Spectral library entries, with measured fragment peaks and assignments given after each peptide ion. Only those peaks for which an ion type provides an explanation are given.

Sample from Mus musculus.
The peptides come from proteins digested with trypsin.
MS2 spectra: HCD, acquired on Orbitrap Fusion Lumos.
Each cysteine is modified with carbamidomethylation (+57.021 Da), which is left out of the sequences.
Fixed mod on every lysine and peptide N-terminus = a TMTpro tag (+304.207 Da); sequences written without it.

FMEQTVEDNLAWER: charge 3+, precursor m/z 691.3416
- peak 101.071 117 immonium Q
- peak 102.055 172 immonium E
- peak 120.081 192 immonium F
- peak 158.093 153 y1-17
- peak 173.128 311 internal-TV-28
- peak 175.119 457 y1
- peak 201.123 132 internal-TV
- peak 304.162 114 y2
- peak 305.214 203 intact tag
- peak 343.161 104 internal-DNL
- peak 452.283 858 b1
- peak 490.241 228 y3
- peak 561.281 358 y4
- peak 583.325 933 b2
- peak 674.363 104 y5
- peak 684.371 184 a3
- peak 712.366 838 b3
- peak 788.405 416 y6
- peak 840.423 408 b4
- peak 903.432 371 y7
- peak 913.472 148 a5
- peak 923.462 439 b5-18
- peak 941.475 207 b5
- peak 1014.471 137 y8-18
- peak 1015.453 101 y8-17
- peak 1032.477 1000 y8
- peak 1131.545 392 y9
- peak 1232.587 222 y10
Assignment confidence: confident